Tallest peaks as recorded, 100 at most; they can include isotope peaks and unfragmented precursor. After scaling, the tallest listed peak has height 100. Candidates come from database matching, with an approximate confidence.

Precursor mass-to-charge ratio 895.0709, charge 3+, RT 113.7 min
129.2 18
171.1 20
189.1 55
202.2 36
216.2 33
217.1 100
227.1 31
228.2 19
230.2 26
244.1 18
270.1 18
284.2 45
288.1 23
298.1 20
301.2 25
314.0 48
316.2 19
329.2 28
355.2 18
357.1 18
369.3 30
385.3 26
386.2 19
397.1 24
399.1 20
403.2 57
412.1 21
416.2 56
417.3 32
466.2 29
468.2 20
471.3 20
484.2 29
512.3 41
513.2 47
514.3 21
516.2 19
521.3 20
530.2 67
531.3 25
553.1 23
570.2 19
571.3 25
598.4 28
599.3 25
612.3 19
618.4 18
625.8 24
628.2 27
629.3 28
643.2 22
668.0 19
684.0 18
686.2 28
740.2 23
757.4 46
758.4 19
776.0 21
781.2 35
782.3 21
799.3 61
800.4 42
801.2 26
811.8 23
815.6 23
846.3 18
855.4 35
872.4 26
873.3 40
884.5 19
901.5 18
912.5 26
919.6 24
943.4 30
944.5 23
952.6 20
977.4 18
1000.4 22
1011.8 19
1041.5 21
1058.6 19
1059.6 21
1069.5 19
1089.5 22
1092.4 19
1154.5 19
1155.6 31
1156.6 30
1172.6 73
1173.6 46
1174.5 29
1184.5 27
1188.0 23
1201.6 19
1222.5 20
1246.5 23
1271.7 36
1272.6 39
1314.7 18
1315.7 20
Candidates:
1) SEADPEGLSNSNIVNDADNINSIS(ph)K: 0.95
PTMs: phosphorylation on S24 | Elemental formula: C105H172N31O49P | Precursor error: +9.3 ppm | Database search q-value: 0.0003 | From protein: Inositol hexakisphosphate and diphosphoinositol-pentakisphosphate kinase (VIP1, Q06685) | Protein positions: 118-142 | Organism: Saccharomyces cerevisiae | Neutral mass: 2682.191 Da | Order not shown by the fragments: S1-E2, P5-E6, L8-N10, S11-N12, V14-D16, A17-D18, N19-I20, N21-I23, S24-K25
Identified fragments: y2 +S(ph)K 314.0 | y5 +NSI 628.2 | y7 +NI 855.4 | y9 +AD 1041.5 | b2 +SE 217.1 | b3 +A 288.1 | b4 +D 403.2 | b6 +PE 629.3 | b7 +G 686.2 | b10 +LSN 1000.4 | b12 +SN 1201.6 | b13 +I 1314.7 | y2-H3PO4 216.2 | y3-H3PO4 329.2 | y4-H3PO4 416.2 | y5-H3PO4 530.2 | y7-H3PO4 757.4 | y8-H3PO4 872.4 | y10-H3PO4 1058.6 | y11-H3PO4 1172.6 | b3-H2O 270.1 | b11-H2O 1069.5 | a2 189.1 | b8 or y14++ 799.3 | y17++ or y9-H3PO4 943.4 | y20++ or y21-H3PO4++ 1092.4 | y5-H3PO4 iso1 531.3 | y7-H3PO4 iso1 758.4 | y11-H3PO4 iso1 1173.6

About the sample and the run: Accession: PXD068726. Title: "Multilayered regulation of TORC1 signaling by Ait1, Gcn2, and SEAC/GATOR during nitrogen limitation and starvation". The sample was sourced from Saccharomyces cerevisiae. Cleavage enzyme: trypsin. Instrument = Orbitrap Fusion Lumos. Fragments were measured at unit resolution, so match them within 0.5 m/z.